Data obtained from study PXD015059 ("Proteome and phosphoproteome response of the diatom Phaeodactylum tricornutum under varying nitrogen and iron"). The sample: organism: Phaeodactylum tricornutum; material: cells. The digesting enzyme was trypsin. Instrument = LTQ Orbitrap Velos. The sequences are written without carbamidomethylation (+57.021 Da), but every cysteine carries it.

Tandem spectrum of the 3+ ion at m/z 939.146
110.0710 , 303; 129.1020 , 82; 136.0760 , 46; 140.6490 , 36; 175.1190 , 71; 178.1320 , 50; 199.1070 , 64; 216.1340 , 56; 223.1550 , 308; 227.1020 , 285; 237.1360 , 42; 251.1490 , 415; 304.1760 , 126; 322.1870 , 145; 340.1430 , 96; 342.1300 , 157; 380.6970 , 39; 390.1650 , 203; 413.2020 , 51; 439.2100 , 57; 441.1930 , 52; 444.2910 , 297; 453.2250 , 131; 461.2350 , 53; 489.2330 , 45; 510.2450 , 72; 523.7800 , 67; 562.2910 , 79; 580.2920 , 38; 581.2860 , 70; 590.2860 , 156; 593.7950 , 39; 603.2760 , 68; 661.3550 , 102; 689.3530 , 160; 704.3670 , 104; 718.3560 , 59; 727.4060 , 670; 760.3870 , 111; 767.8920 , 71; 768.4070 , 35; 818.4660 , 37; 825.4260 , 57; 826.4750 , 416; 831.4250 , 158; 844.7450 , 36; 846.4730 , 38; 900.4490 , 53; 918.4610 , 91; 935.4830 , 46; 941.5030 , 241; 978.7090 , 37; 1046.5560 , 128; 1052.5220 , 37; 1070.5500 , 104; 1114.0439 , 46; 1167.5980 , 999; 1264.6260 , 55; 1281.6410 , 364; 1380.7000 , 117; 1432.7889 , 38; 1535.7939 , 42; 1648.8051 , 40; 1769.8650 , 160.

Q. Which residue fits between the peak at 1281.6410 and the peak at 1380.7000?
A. The gap is 99.0590, which matches valine (V), residue mass 99.0684.

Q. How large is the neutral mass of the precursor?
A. Take the m/z, subtract 1.00728, multiply what remains by 3, and you get 2814.416 Da.

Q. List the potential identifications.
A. HLAMHVAASKPEYVNPEDVPADVVAR (confident)

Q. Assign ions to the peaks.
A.
ion	m/z
immonium H	110.0710
immonium Y	136.0760
y1	175.1190
int PE-CO	199.1070
int SK	216.1340
a2	223.1550
int PE	227.1020
int HV	237.1360
b2	251.1490
b3-H2O	304.1760
b3	322.1870
int AMH	340.1430
int PED	342.1300
b7++	380.6970
int PEY	390.1650
int AMHV	439.2100
int PEDV	441.1930
y4	444.2910
b4	453.2250
int PEYV	489.2330
b10++	523.7800
a5	562.2910
b5	590.2860
int PEYVN	603.2760
a6	661.3550
b6	689.3530
b13++	718.3560
y7	727.4060
b7	760.3870
b14++	767.8920
y8	826.4750
b8	831.4250
b9-H2O	900.4490
b9	918.4610
y9	941.5030
b10	1046.5560
y10-H2O	1052.5220
y10	1070.5500
y11	1167.5980
y12-NH3	1264.6260
y12	1281.6410
y13	1380.7000
b15	1648.8051
y16	1769.8650

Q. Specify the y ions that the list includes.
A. y1, y4, y7, y8, y9, y10, y11, y12, y13 and y16.

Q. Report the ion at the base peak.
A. m/z 1167.5980, ion y11, the last 11 residues (PEDVPADVVAR), charge 1+.

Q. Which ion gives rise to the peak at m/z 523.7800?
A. Identity of m/z 523.7800: b10++ - the first 10 residues (HLAMHVAASK), charge 2+.